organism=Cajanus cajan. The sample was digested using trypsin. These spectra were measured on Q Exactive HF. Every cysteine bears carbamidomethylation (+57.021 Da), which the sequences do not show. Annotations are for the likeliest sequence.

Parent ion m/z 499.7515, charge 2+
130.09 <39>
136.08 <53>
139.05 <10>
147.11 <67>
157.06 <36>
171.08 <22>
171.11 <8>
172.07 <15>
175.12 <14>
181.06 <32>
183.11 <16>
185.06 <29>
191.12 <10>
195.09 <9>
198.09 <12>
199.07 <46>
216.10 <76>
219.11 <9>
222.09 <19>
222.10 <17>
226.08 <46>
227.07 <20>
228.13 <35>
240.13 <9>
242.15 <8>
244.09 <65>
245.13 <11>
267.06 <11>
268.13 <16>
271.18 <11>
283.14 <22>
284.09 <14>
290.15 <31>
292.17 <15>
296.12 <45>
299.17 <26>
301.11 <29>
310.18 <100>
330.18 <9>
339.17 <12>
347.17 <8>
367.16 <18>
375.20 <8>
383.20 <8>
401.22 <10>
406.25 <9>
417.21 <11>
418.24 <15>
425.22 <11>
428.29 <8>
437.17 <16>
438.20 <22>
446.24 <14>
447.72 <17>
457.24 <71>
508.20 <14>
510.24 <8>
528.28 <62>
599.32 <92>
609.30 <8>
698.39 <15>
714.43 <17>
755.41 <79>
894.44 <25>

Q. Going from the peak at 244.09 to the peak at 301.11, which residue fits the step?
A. Gap: 57.02 | Match: glycine (G) | Residue mass: 57.02

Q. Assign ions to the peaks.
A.
310.18	y2
599.32	y5
755.41	y7
216.10	a2
457.24	y3
147.11	y1
244.09	b2
528.28	y4
136.08	immonium Y
226.08	b2-H2O
130.09	y1-NH3
228.13	int GVA
290.15	int AAF
301.11	b3
299.17	int GVAA
227.07	b2-NH3
698.39	y6
292.17	y2-H2O
284.09	b3-NH3
191.12	int AF-CO
219.11	int AF
242.15	int VAA
171.11	int VA

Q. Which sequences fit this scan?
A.
#1 NEGVAAFYK, probability 99%

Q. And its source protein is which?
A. Mitochondrial dicarboxylate/tricarboxylate transporter DTC (KK1_032728, A0A151RT71), residues 62 to 70.

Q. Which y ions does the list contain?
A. y1, y2, y3, y4, y5, y6 and y7.

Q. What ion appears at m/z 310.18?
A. m/z: 310.18 | Ion: y2 | Description: the last 2 residues (YK), charge 1+